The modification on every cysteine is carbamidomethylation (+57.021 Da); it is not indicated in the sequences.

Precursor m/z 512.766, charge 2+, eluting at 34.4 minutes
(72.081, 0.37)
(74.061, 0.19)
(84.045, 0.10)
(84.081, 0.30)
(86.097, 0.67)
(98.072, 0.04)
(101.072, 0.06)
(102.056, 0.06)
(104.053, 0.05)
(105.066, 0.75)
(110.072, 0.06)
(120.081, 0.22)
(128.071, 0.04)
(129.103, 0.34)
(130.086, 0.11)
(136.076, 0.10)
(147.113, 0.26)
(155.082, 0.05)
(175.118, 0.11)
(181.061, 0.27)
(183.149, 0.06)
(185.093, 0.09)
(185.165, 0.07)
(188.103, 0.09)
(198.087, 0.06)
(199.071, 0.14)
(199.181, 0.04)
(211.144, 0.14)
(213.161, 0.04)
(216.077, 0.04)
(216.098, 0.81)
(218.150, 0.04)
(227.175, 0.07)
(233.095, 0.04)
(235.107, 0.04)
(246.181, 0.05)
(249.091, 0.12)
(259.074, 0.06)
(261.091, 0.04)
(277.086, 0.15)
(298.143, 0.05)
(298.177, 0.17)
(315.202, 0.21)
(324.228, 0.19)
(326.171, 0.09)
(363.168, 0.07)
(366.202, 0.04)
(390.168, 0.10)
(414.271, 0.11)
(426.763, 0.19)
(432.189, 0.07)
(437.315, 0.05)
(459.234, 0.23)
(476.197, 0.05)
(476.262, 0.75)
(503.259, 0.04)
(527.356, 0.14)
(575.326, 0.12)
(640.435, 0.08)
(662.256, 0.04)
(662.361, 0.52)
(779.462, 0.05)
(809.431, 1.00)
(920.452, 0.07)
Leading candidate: SQFSVPGFR [99%]
Formula: C47H69N13O13
Calculated mass: 1023.5138 Da
Intensity explained: 45%
Residues the ladder does not order: S1-Q2, P6-F8
Ions assigned:
(72.081, 0.37) [immonium V]
(74.061, 0.19) [n/a]
(84.045, 0.10) [immonium Q-NH3]
(84.081, 0.30) [n/a]
(86.097, 0.67) [n/a]
(98.072, 0.04) [n/a]
(101.072, 0.06) [immonium Q]
(102.056, 0.06) [n/a]
(104.053, 0.05) [n/a]
(105.066, 0.75) [n/a]
(110.072, 0.06) [n/a]
(120.081, 0.22) [immonium F]
(128.071, 0.04) [n/a]
(129.103, 0.34) [n/a]
(130.086, 0.11) [n/a]
(136.076, 0.10) [n/a]
(147.113, 0.26) [n/a]
(155.082, 0.05) [internal PG]
(175.118, 0.11) [y1]
(181.061, 0.27) [n/a]
(183.149, 0.06) [n/a]
(185.093, 0.09) [n/a]
(185.165, 0.07) [n/a]
(188.103, 0.09) [a2]
(198.087, 0.06) [b2-H2O]
(199.071, 0.14) [b2-NH3]
(199.181, 0.04) [n/a]
(211.144, 0.14) [n/a]
(213.161, 0.04) [n/a]
(216.077, 0.04) [n/a]
(216.098, 0.81) [b2]
(218.150, 0.04) [n/a]
(227.175, 0.07) [n/a]
(233.095, 0.04) [n/a]
(235.107, 0.04) [internal FS]
(246.181, 0.05) [n/a]
(249.091, 0.12) [n/a]
(259.074, 0.06) [n/a]
(261.091, 0.04) [n/a]
(277.086, 0.15) [n/a]
(298.143, 0.05) [n/a]
(298.177, 0.17) [n/a]
(315.202, 0.21) [n/a]
(324.228, 0.19) [n/a]
(326.171, 0.09) [n/a]
(363.168, 0.07) [b3]
(366.202, 0.04) [n/a]
(390.168, 0.10) [n/a]
(414.271, 0.11) [n/a]
(426.763, 0.19) [n/a]
(432.189, 0.07) [b4-H2O]
(437.315, 0.05) [n/a]
(459.234, 0.23) [y4-NH3]
(476.197, 0.05) [n/a]
(476.262, 0.75) [y4]
(503.259, 0.04) [n/a]
(527.356, 0.14) [n/a]
(575.326, 0.12) [y5]
(640.435, 0.08) [n/a]
(662.256, 0.04) [n/a]
(662.361, 0.52) [y6]
(779.462, 0.05) [n/a]
(809.431, 1.00) [y7]
(920.452, 0.07) [n/a]

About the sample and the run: Species listed for the study: Anaerostipes caccae and Pseudoramibacter alactolyticus. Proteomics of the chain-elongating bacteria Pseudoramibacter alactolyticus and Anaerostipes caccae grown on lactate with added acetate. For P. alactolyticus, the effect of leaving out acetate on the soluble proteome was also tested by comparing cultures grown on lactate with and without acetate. Sample conditions: material: cells; time: mid-exponential phase. Digestion protease: trypsin. Fragment spectra were generated by HCD and measured on Q Exactive.